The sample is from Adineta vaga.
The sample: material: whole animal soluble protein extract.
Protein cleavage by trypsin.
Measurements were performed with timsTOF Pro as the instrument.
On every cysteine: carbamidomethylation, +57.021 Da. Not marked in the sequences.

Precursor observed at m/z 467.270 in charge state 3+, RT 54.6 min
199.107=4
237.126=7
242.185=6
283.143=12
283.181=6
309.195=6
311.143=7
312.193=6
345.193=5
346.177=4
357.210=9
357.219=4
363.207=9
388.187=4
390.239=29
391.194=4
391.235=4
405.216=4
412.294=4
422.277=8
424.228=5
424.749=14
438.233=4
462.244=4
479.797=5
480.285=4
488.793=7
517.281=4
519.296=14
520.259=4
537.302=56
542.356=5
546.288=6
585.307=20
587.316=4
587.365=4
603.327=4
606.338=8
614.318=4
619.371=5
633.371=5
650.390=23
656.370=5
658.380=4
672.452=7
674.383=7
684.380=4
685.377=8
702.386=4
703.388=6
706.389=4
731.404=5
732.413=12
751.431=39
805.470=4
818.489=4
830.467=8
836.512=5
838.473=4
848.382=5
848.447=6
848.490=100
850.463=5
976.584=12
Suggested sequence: YFIKPTIFSGVK
ID confidence: 0.99
Other candidates: none
Mods: none | Chemical formula: C70H106N14O16 | Monoisotopic mass: 1398.7911 Da | Backbone bonds with an ion: 7 of 11 | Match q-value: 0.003 | Neutral mass: 1398.788 Da | Order not fixed by the main ion series: Y1-F2, S9-K12
Annotated peaks:
199.107=4 (PT internal)
237.126=7 (?)
242.185=6 (IK internal)
283.143=12 (a2)
283.181=6 (?)
309.195=6 (?)
311.143=7 (b2)
312.193=6 (PTI internal)
345.193=5 (?)
346.177=4 (?)
357.210=9 (?)
357.219=4 (?)
363.207=9 (?)
388.187=4 (?)
390.239=29 (y4)
391.194=4 (?)
391.235=4 (?)
405.216=4 (IFSG internal)
412.294=4 (?)
422.277=8 (?)
424.228=5 (b3)
424.749=14 (y8²⁺)
438.233=4 (?)
462.244=4 (?)
479.797=5 (y9-H2O²⁺)
480.285=4 (y9-NH3²⁺)
488.793=7 (y9²⁺)
517.281=4 (?)
519.296=14 (y5-H2O)
520.259=4 (?)
537.302=56 (y5)
542.356=5 (?)
546.288=6 (?)
585.307=20 (?)
587.316=4 (?)
587.365=4 (?)
603.327=4 (?)
606.338=8 (?)
614.318=4 (?)
619.371=5 (?)
633.371=5 (y6-NH3)
650.390=23 (y6)
656.370=5 (?)
658.380=4 (?)
672.452=7 (?)
674.383=7 (?)
684.380=4 (?)
685.377=8 (?)
702.386=4 (?)
703.388=6 (?)
706.389=4 (?)
731.404=5 (?)
732.413=12 (b6-H2O)
751.431=39 (y7)
805.470=4 (?)
818.489=4 (?)
830.467=8 (y8-H2O)
836.512=5 (?)
838.473=4 (?)
848.382=5 (?)
848.447=6 (?)
848.490=100 (y8)
850.463=5 (?)
976.584=12 (y9)